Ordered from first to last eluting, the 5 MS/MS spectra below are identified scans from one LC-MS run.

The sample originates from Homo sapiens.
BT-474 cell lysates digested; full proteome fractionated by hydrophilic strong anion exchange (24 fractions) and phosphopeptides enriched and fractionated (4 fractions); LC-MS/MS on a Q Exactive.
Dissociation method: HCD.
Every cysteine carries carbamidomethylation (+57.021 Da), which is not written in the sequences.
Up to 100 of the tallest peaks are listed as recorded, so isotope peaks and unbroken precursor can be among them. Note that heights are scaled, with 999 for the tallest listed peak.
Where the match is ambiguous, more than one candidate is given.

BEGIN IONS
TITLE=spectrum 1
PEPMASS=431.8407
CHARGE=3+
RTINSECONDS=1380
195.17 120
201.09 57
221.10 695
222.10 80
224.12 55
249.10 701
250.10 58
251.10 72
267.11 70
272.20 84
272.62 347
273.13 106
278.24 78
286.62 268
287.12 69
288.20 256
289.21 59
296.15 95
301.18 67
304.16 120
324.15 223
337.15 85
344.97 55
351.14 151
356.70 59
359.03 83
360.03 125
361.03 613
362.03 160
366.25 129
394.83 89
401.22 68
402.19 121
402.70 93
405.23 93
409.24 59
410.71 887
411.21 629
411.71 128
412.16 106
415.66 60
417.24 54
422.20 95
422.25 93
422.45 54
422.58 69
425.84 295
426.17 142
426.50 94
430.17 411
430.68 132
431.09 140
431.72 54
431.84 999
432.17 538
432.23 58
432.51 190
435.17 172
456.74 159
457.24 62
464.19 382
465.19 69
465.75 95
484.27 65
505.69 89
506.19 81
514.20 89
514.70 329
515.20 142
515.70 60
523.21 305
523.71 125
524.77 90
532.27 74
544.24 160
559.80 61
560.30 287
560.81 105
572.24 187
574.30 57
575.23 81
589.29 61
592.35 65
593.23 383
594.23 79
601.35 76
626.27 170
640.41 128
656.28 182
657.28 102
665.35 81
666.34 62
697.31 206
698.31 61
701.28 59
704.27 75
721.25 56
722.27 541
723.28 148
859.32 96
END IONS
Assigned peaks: 304.16: y2 +ER | 464.19: y3 +C | 593.23: y4 +E | 722.27: y5 +E | 430.17: y6++ +H | 523.21: y7++ +W | 394.83: y8+++ +H | 249.10: b2 +[Gln->pyro-Glu]-QH | 435.17: b3 +W | 572.24: b4 +H | 286.62: b4++ | 701.28: b5 +E | 351.14: b5++ | 415.66: b6++ +E | 704.27: y5-H2O | 514.20: y7-H2O++ | 514.70: y7-NH3++ | 221.10: a2 | 544.24: a4 | 425.84: precursor-H2O+++ | 431.84: precursor+++ | 267.11: HE internal | 296.15: HW-CO internal | 324.15: HW internal | 222.10: a2 isotope | 250.10: b2 isotope | 287.12: b4++ isotope | 426.17: precursor-H2O+++ isotope | 426.50: precursor-H2O+++ 2nd isotope | 430.68: y6++ isotope | 432.17: precursor+++ isotope | 432.51: precursor+++ 2nd isotope | 465.19: y3 isotope | 515.20: y7-NH3++ isotope | 515.70: y7-NH3++ 2nd isotope | 523.71: y7++ isotope | 594.23: y4 isotope | 723.28: y5 isotope
Plausible peptides:
1) [Gln->pyro-Glu]-QHWHEECER (99%)
Bond coverage: 7 of 8; Species: Homo sapiens; Order not shown by the fragments: E8-R9

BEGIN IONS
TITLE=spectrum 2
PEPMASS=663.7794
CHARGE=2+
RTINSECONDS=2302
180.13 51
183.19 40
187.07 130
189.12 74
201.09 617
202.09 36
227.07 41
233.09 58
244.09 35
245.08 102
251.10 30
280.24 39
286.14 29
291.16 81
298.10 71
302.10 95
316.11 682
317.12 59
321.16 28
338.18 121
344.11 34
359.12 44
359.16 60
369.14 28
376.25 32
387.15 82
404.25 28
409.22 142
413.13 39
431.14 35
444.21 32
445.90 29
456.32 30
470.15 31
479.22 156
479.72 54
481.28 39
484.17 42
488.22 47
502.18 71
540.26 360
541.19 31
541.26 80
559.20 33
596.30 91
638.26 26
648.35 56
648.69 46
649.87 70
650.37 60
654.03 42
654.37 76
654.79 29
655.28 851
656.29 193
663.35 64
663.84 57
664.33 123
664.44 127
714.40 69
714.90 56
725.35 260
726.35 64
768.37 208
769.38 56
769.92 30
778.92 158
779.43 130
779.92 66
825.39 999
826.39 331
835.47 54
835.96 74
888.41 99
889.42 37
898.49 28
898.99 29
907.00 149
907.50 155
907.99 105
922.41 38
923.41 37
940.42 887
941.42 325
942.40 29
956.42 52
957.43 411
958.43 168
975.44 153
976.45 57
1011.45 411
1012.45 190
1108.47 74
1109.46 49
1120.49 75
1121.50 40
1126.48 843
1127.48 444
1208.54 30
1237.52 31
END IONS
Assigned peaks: 338.18: y2 +YR | 409.22: y3 +A | 540.26: y4 +M | 655.28: y5 +D | 768.37: y6 +I | 825.39: y7 +G | 940.42: y8 +D | 1011.45: y9 +A | 1126.48: y10 +D | 201.09: b2 +AE | 316.11: b3 +D | 387.15: b4 +A | 502.18: b5 +D | 559.20: b6 +G | 321.16: y2-NH3 | 638.26: y5-NH3 | 922.41: y8-H2O | 1108.47: y10-H2O | 1237.52: y11-H2O | 298.10: b3-H2O | 369.14: b4-H2O | 484.17: b5-H2O | 541.19: b6-H2O | 359.16: a4 | 187.07: DA internal | 227.07: ED-H2O internal | 244.09: ADG internal | 245.08: ED internal | 286.14: DGI internal | 302.10: DAD internal | 359.12: DADG internal | 431.14: EDAD internal | 202.09: b2 isotope | 317.12: b3 isotope | 541.26: y4 isotope | 656.29: y5 isotope | 769.38: y6 isotope | 826.39: y7 isotope | 923.41: y8-H2O isotope | 941.42: y8 isotope | 1012.45: y9 isotope | 1127.48: y10 isotope
Plausible peptides:
1) AEDADGIDMAYR (99%)
Bond coverage: 9 of 11; Species: Homo sapiens; Order not shown by the fragments: A1-E2, Y11-R12

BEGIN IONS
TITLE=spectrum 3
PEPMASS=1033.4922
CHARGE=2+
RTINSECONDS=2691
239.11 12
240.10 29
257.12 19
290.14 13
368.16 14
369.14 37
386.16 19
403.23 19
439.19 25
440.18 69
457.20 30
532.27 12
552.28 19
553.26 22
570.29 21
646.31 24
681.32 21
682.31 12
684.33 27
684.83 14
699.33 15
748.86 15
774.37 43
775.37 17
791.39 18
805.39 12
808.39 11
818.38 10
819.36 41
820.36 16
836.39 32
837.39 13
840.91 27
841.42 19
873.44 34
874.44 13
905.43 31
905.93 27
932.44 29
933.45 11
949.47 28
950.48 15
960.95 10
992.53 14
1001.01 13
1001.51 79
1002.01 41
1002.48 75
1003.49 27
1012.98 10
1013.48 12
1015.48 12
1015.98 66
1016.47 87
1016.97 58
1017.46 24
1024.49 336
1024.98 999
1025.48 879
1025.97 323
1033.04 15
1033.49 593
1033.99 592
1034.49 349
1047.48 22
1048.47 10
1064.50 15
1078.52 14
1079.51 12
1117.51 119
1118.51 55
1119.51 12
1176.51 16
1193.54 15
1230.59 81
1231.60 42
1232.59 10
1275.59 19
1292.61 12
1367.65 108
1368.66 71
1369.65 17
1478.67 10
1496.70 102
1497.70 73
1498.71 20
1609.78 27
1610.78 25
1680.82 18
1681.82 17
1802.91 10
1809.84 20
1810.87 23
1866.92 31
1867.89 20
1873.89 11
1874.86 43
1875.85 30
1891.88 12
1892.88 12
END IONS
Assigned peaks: 290.14: y2 +DR | 403.23: y3 +I | 532.27: y4 +E | 646.31: y5 +N | 774.37: y6 +Q | 873.44: y7 +V | 1002.48: y8 +E | 1117.51: y9 +D | 1230.59: y10 +I | 1367.65: y11 +H | 684.33: y11++ | 1496.70: y12 +E | 748.86: y12++ | 1609.78: y13 +I | 805.39: y13++ | 1680.82: y14 +A | 840.91: y14++ | 1809.84: y15 +E | 905.43: y15++ | 257.12: b2 +QQ | 386.16: b3 +E | 457.20: b4 +A | 570.29: b5 +I | 699.33: b6 +E | 836.39: b7 +H | 949.47: b8 +I | 1064.50: b9 +D | 1193.54: b10 +E | 1292.61: b11 +V | 1891.88: b16 | 1478.67: y12-H2O | 960.95: y16-NH3++ | 239.11: b2-H2O | 240.10: b2-NH3 | 368.16: b3-H2O | 369.14: b3-NH3 | 439.19: b4-H2O | 440.18: b4-NH3 | 552.28: b5-H2O | 553.26: b5-NH3 | 681.32: b6-H2O | 818.38: b7-H2O | 819.36: b7-NH3 | 932.44: b8-NH3 | 1047.48: b9-NH3 | 1176.51: b10-NH3 | 1275.59: b11-NH3 | 1874.86: b16-NH3 | 808.39: a7 | 1024.49: precursor-H2O++ | 1024.98: precursor-NH3++ | 1033.49: precursor++ | 684.83: y11++ isotope | 775.37: y6 isotope | 820.36: b7-NH3 isotope | 837.39: b7 isotope | 841.42: y14++ isotope | 874.44: y7 isotope | 905.93: y15++ isotope | 933.45: b8-NH3 isotope | 950.48: b8 isotope | 1003.49: y8 isotope | 1025.48: precursor-NH3++ isotope | 1025.97: precursor-NH3++ 2nd isotope | 1033.99: precursor++ isotope | 1034.49: precursor++ 2nd isotope | 1048.47: b9-NH3 isotope | 1118.51: y9 isotope | 1119.51: y9 2nd isotope | 1231.60: y10 isotope | 1232.59: y10 2nd isotope | 1368.66: y11 isotope | 1369.65: y11 2nd isotope | 1497.70: y12 isotope | 1498.71: y12 2nd isotope | 1610.78: y13 isotope | 1681.82: y14 isotope | 1875.85: b16-NH3 isotope | 1892.88: b16 isotope
Plausible peptides:
1) QQEAIEHIDEVQNEIDR (99%)
Bond coverage: 15 of 16; Order not shown by the fragments: none

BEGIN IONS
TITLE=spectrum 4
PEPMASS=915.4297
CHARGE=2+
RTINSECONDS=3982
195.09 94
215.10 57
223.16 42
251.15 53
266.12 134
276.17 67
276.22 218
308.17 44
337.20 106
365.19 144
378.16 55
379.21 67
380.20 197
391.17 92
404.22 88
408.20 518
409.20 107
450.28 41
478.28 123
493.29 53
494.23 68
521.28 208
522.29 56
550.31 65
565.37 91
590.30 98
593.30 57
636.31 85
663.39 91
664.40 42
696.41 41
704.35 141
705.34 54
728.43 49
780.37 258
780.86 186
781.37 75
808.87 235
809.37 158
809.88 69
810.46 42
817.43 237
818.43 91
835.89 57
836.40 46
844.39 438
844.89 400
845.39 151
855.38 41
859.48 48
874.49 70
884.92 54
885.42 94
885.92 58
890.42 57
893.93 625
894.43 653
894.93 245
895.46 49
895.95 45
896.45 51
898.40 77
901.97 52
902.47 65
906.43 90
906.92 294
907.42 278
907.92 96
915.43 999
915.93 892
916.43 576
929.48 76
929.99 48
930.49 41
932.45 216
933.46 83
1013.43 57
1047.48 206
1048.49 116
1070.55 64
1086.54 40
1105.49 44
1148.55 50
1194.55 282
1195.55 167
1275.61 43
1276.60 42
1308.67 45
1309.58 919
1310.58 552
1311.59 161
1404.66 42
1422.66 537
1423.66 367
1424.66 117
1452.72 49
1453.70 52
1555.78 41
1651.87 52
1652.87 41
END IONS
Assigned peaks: 276.17: y2 +TR | 404.22: y3 +Q | 590.30: y4 +W | 704.35: y5 +N | 817.43: y6 +L | 932.45: y7 +D | 1047.48: y8 +D | 1194.55: y9 +F | 1309.58: y10 +D | 1422.66: y11 +I | 780.37: y12++ +H | 808.87: y13++ +G | 844.39: y14++ +A | 408.20: b4 | 521.28: b5 +I | 636.31: b6 +D | 898.40: b8 +FD | 1013.43: b9 +D | 1404.66: y11-H2O | 380.20: a4 | 493.29: a5 | 906.43: precursor-H2O++ | 906.92: precursor-NH3++ | 915.43: precursor++ | 195.09: GH internal | 223.16: HI-CO internal | 251.15: HI internal | 266.12: AGH internal | 308.17: GHI internal | 379.21: AGHI internal | 409.20: b4 isotope | 522.29: b5 isotope | 780.86: y12++ isotope | 781.37: y12++ 2nd isotope | 809.37: y13++ isotope | 809.88: y13++ 2nd isotope | 818.43: y6 isotope | 844.89: y14++ isotope | 845.39: y14++ 2nd isotope | 907.42: precursor-NH3++ isotope | 907.92: precursor-NH3++ 2nd isotope | 915.93: precursor++ isotope | 916.43: precursor++ 2nd isotope | 933.46: y7 isotope | 1048.49: y8 isotope | 1195.55: y9 isotope | 1310.58: y10 isotope | 1311.59: y10 2nd isotope | 1423.66: y11 isotope | 1424.66: y11 2nd isotope
Plausible peptides:
1) [Carbamyl]-VAGHIDFDDLNWQTR (99%)
Bond coverage: 13 of 14; Species: Homo sapiens; Order not shown by the fragments: T14-R15

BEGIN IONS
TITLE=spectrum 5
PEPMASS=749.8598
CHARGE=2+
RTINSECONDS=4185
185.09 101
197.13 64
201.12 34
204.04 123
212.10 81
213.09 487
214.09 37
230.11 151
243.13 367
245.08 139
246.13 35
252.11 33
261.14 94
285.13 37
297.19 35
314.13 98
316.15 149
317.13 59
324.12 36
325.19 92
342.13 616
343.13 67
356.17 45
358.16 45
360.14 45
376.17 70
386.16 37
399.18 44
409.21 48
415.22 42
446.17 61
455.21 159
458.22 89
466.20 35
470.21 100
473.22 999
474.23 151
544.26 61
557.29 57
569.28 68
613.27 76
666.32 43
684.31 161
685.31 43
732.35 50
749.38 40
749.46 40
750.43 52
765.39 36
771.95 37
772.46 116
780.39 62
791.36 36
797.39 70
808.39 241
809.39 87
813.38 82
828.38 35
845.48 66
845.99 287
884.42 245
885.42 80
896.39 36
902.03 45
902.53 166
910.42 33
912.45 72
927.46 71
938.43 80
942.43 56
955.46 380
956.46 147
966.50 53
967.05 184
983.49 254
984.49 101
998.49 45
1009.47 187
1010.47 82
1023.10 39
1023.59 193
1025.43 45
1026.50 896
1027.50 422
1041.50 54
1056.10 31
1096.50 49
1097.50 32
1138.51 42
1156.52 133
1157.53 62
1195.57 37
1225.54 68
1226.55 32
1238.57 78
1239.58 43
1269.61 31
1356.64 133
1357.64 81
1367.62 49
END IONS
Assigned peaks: 261.14: y2 +EL | 376.17: y3 +D | 473.22: y4 +P | 544.26: y5 +A | 828.38: y7 +HF | 942.43: y8 +N | 1041.50: y9 +V | 1156.52: y10 +D | 1269.61: y11 +L | 1356.64: y12 +S | 230.11: b2 +[Carbamyl]-VS | 458.22: b4 +LD | 557.29: b5 +V | 808.39: b7 +NH | 955.46: b8 +F | 1026.50: b9 +A | 1238.57: b11 +PD | 1367.62: b12 +E | 684.31: b12++ | 243.13: y2-H2O | 358.16: y3-H2O | 455.21: y4-H2O | 1138.51: y10-H2O | 212.10: b2-H2O | 325.19: b3-H2O | 791.36: b7-NH3 | 938.43: b8-NH3 | 1009.47: b9-NH3 | 780.39: a7 | 927.46: a8 | 185.09: PD-CO internal | 201.12: SL internal | 213.09: PD internal | 245.08: DE internal | 252.11: NH internal | 285.13: HF internal | 316.15: SLD internal | 324.12: PDE-H2O internal | 342.13: PDE internal | 356.17: HFA internal | 399.18: NHF internal | 415.22: SLDV internal | 466.20: DVNH internal | 470.21: NHFA internal | 214.09: PD internal isotope | 343.13: PDE internal isotope | 474.23: y4 isotope | 956.46: b8 isotope | 1010.47: b9-NH3 isotope | 1027.50: b9 isotope | 1157.53: y10 isotope | 1239.58: b11 isotope | 1357.64: y12 isotope
Plausible peptides:
1) [Carbamyl]-VSLDVNHFAPDEL (99%)
Bond coverage: 12 of 12; Species: Homo sapiens; Order not shown by the fragments: none